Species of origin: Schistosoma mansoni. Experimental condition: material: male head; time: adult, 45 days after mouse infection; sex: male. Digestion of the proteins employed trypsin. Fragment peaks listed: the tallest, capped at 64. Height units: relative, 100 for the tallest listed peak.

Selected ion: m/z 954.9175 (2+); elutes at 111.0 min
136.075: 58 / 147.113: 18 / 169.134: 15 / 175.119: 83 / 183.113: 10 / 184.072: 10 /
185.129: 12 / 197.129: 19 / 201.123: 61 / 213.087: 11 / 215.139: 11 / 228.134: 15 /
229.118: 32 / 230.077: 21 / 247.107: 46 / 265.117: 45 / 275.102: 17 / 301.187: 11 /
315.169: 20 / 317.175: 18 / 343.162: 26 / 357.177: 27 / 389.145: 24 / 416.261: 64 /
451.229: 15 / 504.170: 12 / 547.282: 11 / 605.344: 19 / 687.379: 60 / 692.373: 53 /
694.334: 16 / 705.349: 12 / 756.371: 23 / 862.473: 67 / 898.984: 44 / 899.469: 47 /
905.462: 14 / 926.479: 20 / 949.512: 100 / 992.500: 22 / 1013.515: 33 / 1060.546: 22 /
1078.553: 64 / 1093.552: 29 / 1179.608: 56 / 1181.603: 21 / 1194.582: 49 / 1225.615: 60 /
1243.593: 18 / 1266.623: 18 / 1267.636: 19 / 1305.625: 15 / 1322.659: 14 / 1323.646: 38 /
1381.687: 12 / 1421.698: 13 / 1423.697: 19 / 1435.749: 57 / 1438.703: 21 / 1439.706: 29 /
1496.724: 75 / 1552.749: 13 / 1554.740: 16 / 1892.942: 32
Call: EYNDGSTESGLSSFIM[+15.9949]R
Assignment confidence: 90%
Precursor error: -0.1 ppm; Matched intensity: 33%; Bond coverage: 6 of 16; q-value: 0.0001; Protein: NAD-dependent protein deacetylase (Sirt2, T1VXA1); Order taken from the database: E1-D4, G5-S6, T7-E8, G10-L11, S12-M16
Explained peaks:
136.075: 58 Y immonium / 147.113: 18 ? / 169.134: 15 ? / 175.119: 83 y1 / 183.113: 10 ? / 184.072: 10 ? /
185.129: 12 ? / 197.129: 19 ? / 201.123: 61 ? / 213.087: 11 ? / 215.139: 11 ? / 228.134: 15 ? /
229.118: 32 ? / 230.077: 21 ? / 247.107: 46 ? / 265.117: 45 a2 / 275.102: 17 b2-18 / 301.187: 11 ? /
315.169: 20 ? / 317.175: 18 ? / 343.162: 26 ? / 357.177: 27 ? / 389.145: 24 b3-18 / 416.261: 64 ? /
451.229: 15 ? / 504.170: 12 b4-18 / 547.282: 11 ? / 605.344: 19 y5-64 / 687.379: 60 ? / 692.373: 53 y6-64 /
694.334: 16 y13^2+ / 705.349: 12 ? / 756.371: 23 y6 / 862.473: 67 ? / 898.984: 44 ? / 899.469: 47 ? /
905.462: 14 ? / 926.479: 20 y8 / 949.512: 100 y9-64 / 992.500: 22 ? / 1013.515: 33 y9 / 1060.546: 22 ? /
1078.553: 64 y10-64 / 1093.552: 29 ? / 1179.608: 56 y11-64 / 1181.603: 21 ? / 1194.582: 49 ? / 1225.615: 60 ? /
1243.593: 18 y11 / 1266.623: 18 ? / 1267.636: 19 ? / 1305.625: 15 ? / 1322.659: 14 ? / 1323.646: 38 ? /
1381.687: 12 ? / 1421.698: 13 ? / 1423.697: 19 ? / 1435.749: 57 ? / 1438.703: 21 ? / 1439.706: 29 ? /
1496.724: 75 ? / 1552.749: 13 ? / 1554.740: 16 ? / 1892.942: 32 ?